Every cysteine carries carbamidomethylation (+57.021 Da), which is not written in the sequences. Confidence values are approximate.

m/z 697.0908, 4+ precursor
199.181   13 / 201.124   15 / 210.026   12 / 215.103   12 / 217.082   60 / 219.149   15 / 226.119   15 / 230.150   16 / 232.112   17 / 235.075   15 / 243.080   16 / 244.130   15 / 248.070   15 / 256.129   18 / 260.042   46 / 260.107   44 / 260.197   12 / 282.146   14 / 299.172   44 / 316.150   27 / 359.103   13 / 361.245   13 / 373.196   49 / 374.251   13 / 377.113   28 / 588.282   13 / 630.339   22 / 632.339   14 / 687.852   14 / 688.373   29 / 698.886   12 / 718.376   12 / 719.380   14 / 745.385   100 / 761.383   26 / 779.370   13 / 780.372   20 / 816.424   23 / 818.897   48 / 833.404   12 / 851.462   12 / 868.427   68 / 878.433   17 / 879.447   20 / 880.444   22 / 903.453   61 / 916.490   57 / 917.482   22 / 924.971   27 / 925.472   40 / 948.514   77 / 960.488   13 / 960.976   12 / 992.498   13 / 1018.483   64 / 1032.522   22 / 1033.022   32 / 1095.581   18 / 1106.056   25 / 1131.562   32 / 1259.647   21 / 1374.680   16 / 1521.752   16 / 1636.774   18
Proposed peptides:
#1 VCSEVFGSAIVDFDKIDSAP[Oxidation]EEKAR (90%)
Modified residues: oxidation on P20
Formula: C120H189N31O43S
Theoretical neutral mass: 2784.3276 Da
Mass error: +2.3 ppm
Observed mass: 2784.334 Da
Identified fragments:
745.385: y6
868.427: y15++
1018.483: y9
903.453: y8
217.082: int. SE
373.196: y6++
818.897: y14++
260.107: b2
925.472: y16++ isotope
1033.022: y19++ isotope
1131.562: y10
377.113: int. CSE
316.150: int. SEV
924.971: y16++
761.383: y13++
1106.056: y20++
816.424: y7
630.339: y11++
1032.522: y19++
1259.647: y11
1636.774: y14
232.112: a2
1374.680: y12
1521.752: y13
244.130: int. DK
248.070: int. CS
632.339: y5
687.852: y12++
359.103: int. CSE-H2O
374.251: y3
960.488: y17++
215.103: int. VD

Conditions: enzyme=trypsin. Instrument = Q Exactive HF; fragmentation = HCD.